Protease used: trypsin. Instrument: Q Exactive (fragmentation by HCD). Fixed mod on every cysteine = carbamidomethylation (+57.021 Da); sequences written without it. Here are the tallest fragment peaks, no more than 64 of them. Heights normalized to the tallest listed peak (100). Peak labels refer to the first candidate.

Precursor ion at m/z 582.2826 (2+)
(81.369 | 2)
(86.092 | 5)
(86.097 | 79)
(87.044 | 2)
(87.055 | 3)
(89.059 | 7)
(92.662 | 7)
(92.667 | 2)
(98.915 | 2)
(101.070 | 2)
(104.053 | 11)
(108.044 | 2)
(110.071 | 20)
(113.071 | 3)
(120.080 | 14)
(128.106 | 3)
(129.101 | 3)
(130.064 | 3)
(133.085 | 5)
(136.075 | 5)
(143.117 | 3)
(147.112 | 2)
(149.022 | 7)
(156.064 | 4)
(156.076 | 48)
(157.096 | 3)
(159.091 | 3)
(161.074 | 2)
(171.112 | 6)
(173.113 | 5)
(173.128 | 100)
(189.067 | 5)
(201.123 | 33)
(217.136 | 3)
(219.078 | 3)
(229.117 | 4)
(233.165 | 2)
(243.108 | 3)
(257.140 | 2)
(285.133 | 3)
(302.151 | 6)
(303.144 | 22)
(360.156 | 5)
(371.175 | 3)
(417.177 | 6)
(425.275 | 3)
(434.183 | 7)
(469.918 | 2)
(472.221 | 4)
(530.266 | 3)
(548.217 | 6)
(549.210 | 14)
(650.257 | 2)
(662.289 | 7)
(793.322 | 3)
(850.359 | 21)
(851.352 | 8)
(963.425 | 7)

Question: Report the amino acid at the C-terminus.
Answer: That is histidine (H).

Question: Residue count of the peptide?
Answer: The peptide has 10 residues.

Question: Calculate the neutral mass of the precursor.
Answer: 1162.551 Da, i.e. (m/z − 1.00728) × 2.

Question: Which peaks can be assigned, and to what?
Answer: immonium L/I (86.097), immonium M (104.053), immonium H (110.071), immonium F (120.080), internal IG-CO (143.117), y1 (156.076), internal GM-CO (161.074), internal IG (171.112), a2 (173.128), internal GM (189.067), b2 (201.123), internal ID (229.117), y2-H2O (285.133), internal IGM (302.151), y2 (303.144), internal MID (360.156), internal GMID (417.177), y3 (434.183), y4 (549.210), y5 (662.289), y7 (850.359)

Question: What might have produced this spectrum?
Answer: SIIGMIDMFH
Match probability: 0.99